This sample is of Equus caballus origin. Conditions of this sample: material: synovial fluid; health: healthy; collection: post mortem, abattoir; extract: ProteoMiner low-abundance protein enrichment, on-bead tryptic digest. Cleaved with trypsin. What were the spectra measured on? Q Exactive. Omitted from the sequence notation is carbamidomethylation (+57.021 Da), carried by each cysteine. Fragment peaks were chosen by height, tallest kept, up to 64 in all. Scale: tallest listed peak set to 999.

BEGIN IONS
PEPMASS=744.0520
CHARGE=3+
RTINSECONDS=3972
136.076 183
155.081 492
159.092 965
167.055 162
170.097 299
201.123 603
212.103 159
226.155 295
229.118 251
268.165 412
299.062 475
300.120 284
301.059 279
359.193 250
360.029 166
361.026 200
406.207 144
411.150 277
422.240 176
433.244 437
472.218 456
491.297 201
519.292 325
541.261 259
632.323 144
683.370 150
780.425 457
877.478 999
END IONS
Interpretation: DIWGVEPSDLQIPPPNLPKD (good)
Calculated monoisotopic mass: 2229.1317 Da
Precursor error: +1.1 ppm
Matched intensity: 61%
Source protein: Alpha-1,4 glucan phosphorylase (PYGB, F6ZD04)
Measured neutral mass: 2229.134 Da
Order taken from the database: D1-I2, W3-G4, V5-I12, P15-L17, P18-D20
Matched peaks: 877.478 [y8]; 159.092 [imm W]; 201.123 [a2]; 780.425 [y7]; 472.218 [b4]; 519.292 [internal PPPNL]; 226.155 [internal PK]; 300.120 [internal PSD]; 541.261 [internal PSDLQ]; 229.118 [b2]; 359.193 [y3]; 422.240 [internal PPNL]; 212.103 [internal PN]; 683.370 [y6]; 406.207 [internal PPPN]